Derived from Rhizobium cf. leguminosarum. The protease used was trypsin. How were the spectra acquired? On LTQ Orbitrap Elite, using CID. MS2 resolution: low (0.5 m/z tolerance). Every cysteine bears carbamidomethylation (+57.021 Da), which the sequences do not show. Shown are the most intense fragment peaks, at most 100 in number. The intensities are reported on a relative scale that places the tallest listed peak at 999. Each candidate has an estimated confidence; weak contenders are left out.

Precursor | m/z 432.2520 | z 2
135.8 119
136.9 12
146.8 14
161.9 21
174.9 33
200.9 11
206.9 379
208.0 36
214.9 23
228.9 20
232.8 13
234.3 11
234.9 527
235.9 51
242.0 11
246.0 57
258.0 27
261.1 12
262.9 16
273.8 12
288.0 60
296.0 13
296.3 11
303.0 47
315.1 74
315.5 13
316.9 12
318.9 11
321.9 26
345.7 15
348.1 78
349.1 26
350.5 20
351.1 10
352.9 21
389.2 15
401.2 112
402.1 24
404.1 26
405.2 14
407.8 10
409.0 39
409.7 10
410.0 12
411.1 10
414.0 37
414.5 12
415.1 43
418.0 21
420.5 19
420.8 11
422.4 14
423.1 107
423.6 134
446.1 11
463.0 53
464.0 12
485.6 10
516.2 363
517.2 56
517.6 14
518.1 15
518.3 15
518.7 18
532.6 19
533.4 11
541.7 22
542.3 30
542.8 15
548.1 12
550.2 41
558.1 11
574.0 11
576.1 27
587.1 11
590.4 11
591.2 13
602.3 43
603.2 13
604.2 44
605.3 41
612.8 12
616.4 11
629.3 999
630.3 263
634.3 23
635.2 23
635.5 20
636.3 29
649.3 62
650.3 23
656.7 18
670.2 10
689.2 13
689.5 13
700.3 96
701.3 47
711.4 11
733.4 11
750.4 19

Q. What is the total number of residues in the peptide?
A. Number of residues: 7.

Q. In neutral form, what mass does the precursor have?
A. 862.489 Da; that is (m/z − 1.00728) times 2.

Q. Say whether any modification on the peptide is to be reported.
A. No.

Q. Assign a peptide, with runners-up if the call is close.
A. YALDLLR
Estimated confidence: 0.98

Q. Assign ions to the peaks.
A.
  629.3 y5
  234.9 b2
  206.9 a2
  516.2 y4
  630.3 y5 M+1
  401.2 y3
  423.1 p-H2O++
  700.3 y6
  348.1 b3
  315.1 y5++
  288.0 y2
  517.2 y4 M+1
  463.0 b4
  701.3 y6 M+1
  174.9 y1
  576.1 b5
  402.1 y3 M+1
  464.0 b4 M+1

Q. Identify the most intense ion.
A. m/z 629.3, ion y5, the last 5 residues (LDLLR), charge 1+.

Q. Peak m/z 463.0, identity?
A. At m/z 463.0: b4, corresponding to the first 4 residues (YALD), charge 1+.

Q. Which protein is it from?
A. C-terminal processing peptidase family protein (ctpA, A0A2K9Z9R8, Rhizobium leguminosarum), residues 415 to 421; number of other genes with the same peptide: 8.

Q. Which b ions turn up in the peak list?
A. b2, b3, b4 and b5.